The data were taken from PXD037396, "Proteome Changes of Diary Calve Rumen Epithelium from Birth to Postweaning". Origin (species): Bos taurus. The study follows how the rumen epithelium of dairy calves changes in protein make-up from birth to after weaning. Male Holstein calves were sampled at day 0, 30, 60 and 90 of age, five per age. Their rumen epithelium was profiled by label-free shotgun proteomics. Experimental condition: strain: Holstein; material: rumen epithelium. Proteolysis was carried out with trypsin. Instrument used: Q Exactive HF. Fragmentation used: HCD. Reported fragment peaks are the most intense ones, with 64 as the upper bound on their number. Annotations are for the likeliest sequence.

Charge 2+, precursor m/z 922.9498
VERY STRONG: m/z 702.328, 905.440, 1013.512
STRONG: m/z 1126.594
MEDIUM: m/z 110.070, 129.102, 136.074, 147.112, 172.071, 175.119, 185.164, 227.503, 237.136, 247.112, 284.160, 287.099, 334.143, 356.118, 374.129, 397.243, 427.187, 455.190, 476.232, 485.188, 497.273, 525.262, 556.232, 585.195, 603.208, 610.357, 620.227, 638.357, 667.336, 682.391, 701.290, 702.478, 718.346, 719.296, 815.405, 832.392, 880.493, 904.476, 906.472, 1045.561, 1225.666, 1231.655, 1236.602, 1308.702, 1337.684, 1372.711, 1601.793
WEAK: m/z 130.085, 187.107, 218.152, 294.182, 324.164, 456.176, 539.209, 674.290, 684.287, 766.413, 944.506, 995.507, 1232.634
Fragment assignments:
| m/z | ion |
|---|---|
| 147.112 | y1 |
| 218.152 | y2 |
| 476.232 | y4 |
| 702.328 | y6 |
| 815.405 | y7 |
| 1013.512 | y9 |
| 1126.594 | y10 |
| 1225.666 | y11 |
| 1372.711 | y12 |
| 172.071 | b2 |
| 287.099 | b3 |
| 374.129 | b4 |
| 620.227 | b6 |
| 719.296 | b7 |
| 832.392 | b8 |
| 129.102 | y1-H2O |
| 130.085 | y1-NH3 |
| 995.507 | y9-H2O |
| 1308.702 | y12-CH4SO |
| 356.118 | b4-H2O |
| 455.190 | b5-H2O |
| 456.176 | b5-NH3 |
| 556.232 | b6-CH4SO |
| 603.208 | b6-NH3 |
| 701.290 | b7-H2O |
| 187.107 | SV internal |
| 247.112 | VM[+15.9949] internal |
| 334.143 | SVM[+15.9949] internal |
| 485.188 | PEEE internal |
Interpretation: NGDSVM[+15.9949]VLPTIPEEEAK - very strong, 99%
Modified residues: oxidation on M6
Formula: C78H129N19O30S
Monoisotopic mass: 1843.8873 Da
Matched intensity: 53%
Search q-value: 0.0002
Observed mass: 1843.885 Da
Order not shown by the fragments: N1-G2, P9-T10, P12-E13